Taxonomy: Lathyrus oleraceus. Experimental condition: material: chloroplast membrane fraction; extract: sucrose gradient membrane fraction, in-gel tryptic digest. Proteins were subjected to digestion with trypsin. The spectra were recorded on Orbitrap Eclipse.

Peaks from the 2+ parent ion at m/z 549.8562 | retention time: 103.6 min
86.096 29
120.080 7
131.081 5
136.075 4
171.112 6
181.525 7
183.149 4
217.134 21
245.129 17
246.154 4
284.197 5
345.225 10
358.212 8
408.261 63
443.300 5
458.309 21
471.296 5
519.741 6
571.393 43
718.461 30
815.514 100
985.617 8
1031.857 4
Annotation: 246.15 = y2 +AR | 345.23 = y3 +V | 458.31 = y4 +L | 571.39 = y5 +L | 718.46 = y6 +F | 815.51 = y7 +P | 408.26 = y7^2 | 985.62 = y9 +GL | 171.11 = b2 +LG | 284.20 = b3 +L | 217.13 = int PF-CO | 245.13 = int PF | 358.21 = int LPF | 471.30 = int LPFL | 86.10 = imm L/I | 120.08 = imm F
Hits:
* LGLPFLLVAR - secure
PTMs: none
Elemental formula: C54H91N13O11
Precursor mass error: +1.6 ppm
Matched intensity: 91%
Protein: Sodium-dependent phosphate transport protein 1 (KIW84_054562, A0A9D5AK93)
Residues: 190-199
Observed mass: 1097.698 Da